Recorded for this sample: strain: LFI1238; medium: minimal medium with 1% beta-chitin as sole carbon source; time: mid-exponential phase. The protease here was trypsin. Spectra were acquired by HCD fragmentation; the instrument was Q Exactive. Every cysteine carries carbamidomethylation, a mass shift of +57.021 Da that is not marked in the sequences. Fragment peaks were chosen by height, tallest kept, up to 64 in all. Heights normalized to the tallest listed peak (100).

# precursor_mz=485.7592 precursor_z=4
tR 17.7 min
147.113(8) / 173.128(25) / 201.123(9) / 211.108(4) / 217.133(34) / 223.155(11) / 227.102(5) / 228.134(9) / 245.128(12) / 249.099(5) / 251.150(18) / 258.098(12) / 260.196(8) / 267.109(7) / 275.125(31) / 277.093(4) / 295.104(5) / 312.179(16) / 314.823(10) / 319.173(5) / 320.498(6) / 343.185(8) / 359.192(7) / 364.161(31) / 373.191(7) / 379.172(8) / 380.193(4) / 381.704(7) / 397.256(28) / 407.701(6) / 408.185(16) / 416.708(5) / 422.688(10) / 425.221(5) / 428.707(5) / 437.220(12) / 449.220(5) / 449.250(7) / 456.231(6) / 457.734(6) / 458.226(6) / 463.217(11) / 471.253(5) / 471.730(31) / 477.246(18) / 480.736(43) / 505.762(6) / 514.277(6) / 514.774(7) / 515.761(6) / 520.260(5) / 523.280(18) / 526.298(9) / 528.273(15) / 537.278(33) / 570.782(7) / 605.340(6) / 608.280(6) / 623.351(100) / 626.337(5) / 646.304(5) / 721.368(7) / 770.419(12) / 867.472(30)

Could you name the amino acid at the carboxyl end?
Lysine [K].

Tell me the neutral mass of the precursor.
1939.008 Da, i.e. (m/z − 1.00728) × 4.

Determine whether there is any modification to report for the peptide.
No, none to report.

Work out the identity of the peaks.
| m/z | ion |
|---|---|
| 147.113 | y1 |
| 173.128 | int(SI-CO) |
| 201.123 | int(SI) |
| 217.133 | int(PF-CO) |
| 223.155 | int(HL-CO) |
| 227.102 | int(PE) |
| 228.134 | int(VQ) |
| 245.128 | int(PF) |
| 249.099 | int(EH-H2O) |
| 251.150 | int(HL) |
| 260.196 | y2 |
| 267.109 | int(EH) |
| 275.125 | b2 |
| 312.179 | y5++ |
| 364.161 | int(PEH) |
| 373.191 | b7++ |
| 380.193 | int(EHL) |
| 397.256 | y3 |
| 428.707 | b8-NH3++ |
| 437.220 | b8++ |
| 471.730 | b9-H2O++ |
| 477.246 | int(PEHL) |
| 480.736 | b9++ |
| 526.298 | y4 |
| 528.273 | b10-H2O++ |
| 537.278 | b10++ |
| 605.340 | y5-H2O |
| 608.280 | int(PFPEH) |
| 623.351 | y5 |
| 646.304 | b6 |
| 721.368 | int(PFPEHL) |
| 770.419 | y6 |
| 867.472 | y7 |

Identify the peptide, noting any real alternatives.
HHGKGEVQSIPFPEHLK
Conf.: very strong
Competing matches: nothing close

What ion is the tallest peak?
The peak at m/z 623.351 is y5: the last 5 residues (PEHLK), charge 1+.

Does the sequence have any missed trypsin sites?
Yes; the enzyme missed 1, after K4.

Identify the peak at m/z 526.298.
The ion observed at m/z 526.298 is y4. It represents the last 4 residues (EHLK), charge 1+.